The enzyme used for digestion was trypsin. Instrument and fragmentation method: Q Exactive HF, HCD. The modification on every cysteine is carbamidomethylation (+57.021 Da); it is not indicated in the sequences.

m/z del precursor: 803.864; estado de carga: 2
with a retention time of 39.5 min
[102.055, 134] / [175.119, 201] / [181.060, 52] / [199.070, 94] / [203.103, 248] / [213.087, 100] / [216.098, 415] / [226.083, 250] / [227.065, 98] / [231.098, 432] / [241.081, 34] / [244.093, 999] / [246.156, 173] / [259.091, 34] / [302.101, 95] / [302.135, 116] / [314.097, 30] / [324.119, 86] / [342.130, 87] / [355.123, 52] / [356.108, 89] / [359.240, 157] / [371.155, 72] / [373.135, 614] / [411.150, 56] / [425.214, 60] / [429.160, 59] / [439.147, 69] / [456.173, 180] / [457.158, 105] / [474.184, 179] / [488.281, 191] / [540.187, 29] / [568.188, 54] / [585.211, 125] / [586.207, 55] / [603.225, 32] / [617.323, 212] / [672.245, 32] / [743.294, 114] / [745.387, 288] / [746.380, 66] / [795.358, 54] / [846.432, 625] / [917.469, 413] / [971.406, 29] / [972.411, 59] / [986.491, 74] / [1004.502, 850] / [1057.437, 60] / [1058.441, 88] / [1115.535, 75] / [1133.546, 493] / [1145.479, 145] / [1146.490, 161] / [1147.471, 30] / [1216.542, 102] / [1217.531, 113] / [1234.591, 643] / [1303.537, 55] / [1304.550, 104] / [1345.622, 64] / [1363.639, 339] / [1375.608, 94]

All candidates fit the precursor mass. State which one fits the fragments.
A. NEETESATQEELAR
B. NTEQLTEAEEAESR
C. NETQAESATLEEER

Pick A, NEETESATQEELAR.

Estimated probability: 0.99
Annotated peaks: 175.119 is y(1)+ | 246.156 is y(2)+ | 359.240 is y(3)+ | 488.281 is y(4)+ | 617.323 is y(5)+ | 745.387 is y(6)+ | 846.432 is y(7)+ | 917.469 is y(8)+ | 1004.502 is y(9)+ | 1133.546 is y(10)+ | 1234.591 is y(11)+ | 1363.639 is y(12)+ | 244.093 is b(2)+ | 373.135 is b(3)+ | 474.184 is b(4)+ | 603.225 is b(5)+ | 986.491 is y(9)-H2O+ | 1115.535 is y(10)-H2O+ | 1345.622 is y(12)-H2O+ | 226.083 is b(2)-H2O+ | 227.065 is b(2)-NH3+ | 355.123 is b(3)-H2O+ | 356.108 is b(3)-NH3+ | 456.173 is b(4)-H2O+ | 457.158 is b(4)-NH3+ | 585.211 is b(5)-H2O+ | 672.245 is b(6)-H2O+ | 216.098 is a(2)+ | 203.103 is int ET-CO | 213.087 is int ET-H2O | 231.098 is int ET | 241.081 is int EE-H2O | 259.091 is int EE | 102.055 is immonium E